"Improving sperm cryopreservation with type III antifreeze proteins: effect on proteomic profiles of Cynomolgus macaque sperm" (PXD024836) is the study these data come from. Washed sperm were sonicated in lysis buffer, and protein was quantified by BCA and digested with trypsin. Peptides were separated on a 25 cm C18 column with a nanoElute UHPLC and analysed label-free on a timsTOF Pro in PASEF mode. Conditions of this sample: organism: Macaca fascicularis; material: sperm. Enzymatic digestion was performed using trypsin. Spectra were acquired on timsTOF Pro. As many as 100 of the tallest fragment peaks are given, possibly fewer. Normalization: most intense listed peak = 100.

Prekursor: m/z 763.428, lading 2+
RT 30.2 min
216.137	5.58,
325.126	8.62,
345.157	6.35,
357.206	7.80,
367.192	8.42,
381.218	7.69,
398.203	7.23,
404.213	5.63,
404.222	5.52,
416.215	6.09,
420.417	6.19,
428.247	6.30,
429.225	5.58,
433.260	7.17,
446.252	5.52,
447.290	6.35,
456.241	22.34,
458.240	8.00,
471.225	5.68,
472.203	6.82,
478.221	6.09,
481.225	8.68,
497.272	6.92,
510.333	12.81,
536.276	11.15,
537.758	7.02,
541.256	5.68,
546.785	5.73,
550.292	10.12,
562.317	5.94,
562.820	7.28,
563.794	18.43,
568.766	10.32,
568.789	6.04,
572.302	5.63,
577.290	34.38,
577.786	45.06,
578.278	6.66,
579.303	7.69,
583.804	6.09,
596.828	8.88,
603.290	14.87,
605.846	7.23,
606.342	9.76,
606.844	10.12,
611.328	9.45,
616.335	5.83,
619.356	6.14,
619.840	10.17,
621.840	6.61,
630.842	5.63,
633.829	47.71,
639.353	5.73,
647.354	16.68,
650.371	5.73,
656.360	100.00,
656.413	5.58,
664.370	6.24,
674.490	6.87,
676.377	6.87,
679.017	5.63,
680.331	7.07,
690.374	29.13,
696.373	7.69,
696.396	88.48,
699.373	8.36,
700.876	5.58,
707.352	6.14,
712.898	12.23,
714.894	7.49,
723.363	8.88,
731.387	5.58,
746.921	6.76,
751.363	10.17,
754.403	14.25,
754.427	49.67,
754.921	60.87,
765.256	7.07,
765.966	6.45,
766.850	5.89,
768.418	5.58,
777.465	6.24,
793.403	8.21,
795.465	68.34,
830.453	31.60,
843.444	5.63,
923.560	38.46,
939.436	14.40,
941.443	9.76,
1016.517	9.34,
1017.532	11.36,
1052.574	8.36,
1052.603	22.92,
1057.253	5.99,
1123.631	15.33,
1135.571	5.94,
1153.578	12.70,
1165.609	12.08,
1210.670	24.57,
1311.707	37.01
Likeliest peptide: TLTSAEKVGEHILK
Confidence: 99%
Mods: none
Monoisotopic mass: 1524.8512 Da
Matched intensity: 63%
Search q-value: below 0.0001
Measured neutral mass: 1524.841 Da
Residues the ladder does not order: G9-E10
Peak annotations: 428.247: internal AEKV, 456.241: b5-H2O, 510.333: y4, 562.317: y10(2+), 562.820: y10(2+) 13C, 568.789: b11-NH3(2+), 577.290: b11(2+), 577.786: b11(2+) 13C, 596.828: y11-H2O(2+), 603.290: b6, 605.846: y11(2+), 606.342: y11(2+) 13C, 606.844: y11(2+) 13C2, 633.829: b12(2+), 647.354: y12-H2O(2+), 656.360: y12(2+), 690.374: b13(2+), 696.396: y6, 712.898: y13(2+), 731.387: b7, 754.427: p-H2O(2+), 754.921: p-NH3(2+), 777.465: y7-H2O, 795.465: y7, 830.453: b8, 923.560: y8, 1016.517: b10, 1052.603: y9, 1123.631: y10, 1135.571: b11-H2O, 1153.578: b11, 1210.670: y11, 1311.707: y12